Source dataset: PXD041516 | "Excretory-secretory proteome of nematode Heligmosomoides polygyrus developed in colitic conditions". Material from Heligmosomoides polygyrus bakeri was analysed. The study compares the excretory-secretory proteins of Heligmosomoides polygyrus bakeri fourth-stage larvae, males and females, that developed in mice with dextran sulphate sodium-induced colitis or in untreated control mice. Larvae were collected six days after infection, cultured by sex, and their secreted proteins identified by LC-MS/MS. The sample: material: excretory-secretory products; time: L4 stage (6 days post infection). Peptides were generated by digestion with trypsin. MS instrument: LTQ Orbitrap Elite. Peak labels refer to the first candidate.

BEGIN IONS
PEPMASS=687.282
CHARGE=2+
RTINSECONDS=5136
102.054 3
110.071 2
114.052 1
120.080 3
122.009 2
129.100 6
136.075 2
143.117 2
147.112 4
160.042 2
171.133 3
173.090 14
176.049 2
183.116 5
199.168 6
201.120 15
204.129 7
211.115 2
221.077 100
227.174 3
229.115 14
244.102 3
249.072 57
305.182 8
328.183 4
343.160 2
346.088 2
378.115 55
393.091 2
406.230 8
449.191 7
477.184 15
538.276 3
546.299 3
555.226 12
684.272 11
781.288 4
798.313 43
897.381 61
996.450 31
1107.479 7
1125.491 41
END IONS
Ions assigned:
| m/z | ion |
|---|---|
| 102.05 | immonium E |
| 122.01 | a1 |
| 147.11 | y1 |
| 221.08 | a2 |
| 249.07 | b2 |
| 305.18 | y3 |
| 343.16 | internal VNE |
| 378.12 | b3 |
| 393.09 | internal NEC(+45.99) |
| 406.23 | y4 |
| 449.19 | y8(2+) |
| 477.18 | b4 |
| 555.23 | y5 |
| 684.27 | y6 |
| 781.29 | y7-NH3 |
| 798.31 | y7 |
| 897.38 | y8 |
| 996.45 | y9 |
| 1107.48 | y10-H2O |
| 1125.49 | y10 |
First choice: C(+45.99)VEVVNEC(+45.99)TTGK (confidence 0.99)
Calculated mass: 1372.5495 Da | Share of listed intensity explained: 82% | Bonds covered: 9 of 11 | Measured neutral mass: 1372.549 Da | Residues the ladder does not order: C1-V2, T10-G11